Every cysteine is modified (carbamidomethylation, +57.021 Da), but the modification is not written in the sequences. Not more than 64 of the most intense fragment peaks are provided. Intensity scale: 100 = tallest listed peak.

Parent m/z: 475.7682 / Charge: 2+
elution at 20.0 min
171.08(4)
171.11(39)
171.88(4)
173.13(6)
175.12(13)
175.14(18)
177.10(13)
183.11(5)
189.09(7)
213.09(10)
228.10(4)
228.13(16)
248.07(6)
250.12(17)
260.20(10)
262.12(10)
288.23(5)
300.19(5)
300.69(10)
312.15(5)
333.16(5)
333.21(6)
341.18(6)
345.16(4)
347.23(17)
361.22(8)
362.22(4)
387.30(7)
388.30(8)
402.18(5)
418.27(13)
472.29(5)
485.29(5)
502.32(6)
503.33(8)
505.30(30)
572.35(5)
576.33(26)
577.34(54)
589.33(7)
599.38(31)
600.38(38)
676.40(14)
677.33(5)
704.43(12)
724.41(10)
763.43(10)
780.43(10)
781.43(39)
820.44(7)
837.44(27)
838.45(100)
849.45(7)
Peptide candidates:
1. LGGFASASLK, firm
PTMs: none | Formula: C43H71N11O13 | Monoisotopic mass: 949.5233 Da | Mass error: -1.5 ppm | Intensity explained: 27% | Cleavages seen: 8 of 9 | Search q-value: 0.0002 | Neutral mass: 949.522 Da | Order not shown by the fragments: L9-K10
Labelled peaks:
171.11 b2
228.13 b3
260.20 y2
262.12 internal-GGF
347.23 y3
418.27 y4
505.30 y5
576.33 y6
780.43 y8
837.44 y9

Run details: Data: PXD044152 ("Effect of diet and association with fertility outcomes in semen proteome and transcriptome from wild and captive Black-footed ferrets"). Sample species: Mustela nigripes. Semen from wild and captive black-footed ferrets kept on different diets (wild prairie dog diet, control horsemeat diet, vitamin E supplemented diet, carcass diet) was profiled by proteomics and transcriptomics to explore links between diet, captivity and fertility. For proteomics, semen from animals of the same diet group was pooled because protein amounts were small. Semen pellets lysed in RIPA buffer with protease/phosphatase inhibitors; S-Trap tryptic digestion; C18 nanoLC (60 min) on Orbitrap Exploris 480, data-dependent top-30 HCD acquisition; label-free quantification with MSFragger/IonQuant. Recorded for this sample: material: semen (pooled by diet group); method: C18 nanoLC 60 min, Orbitrap Exploris 480, data-dependent acquisition. Digestion: trypsin.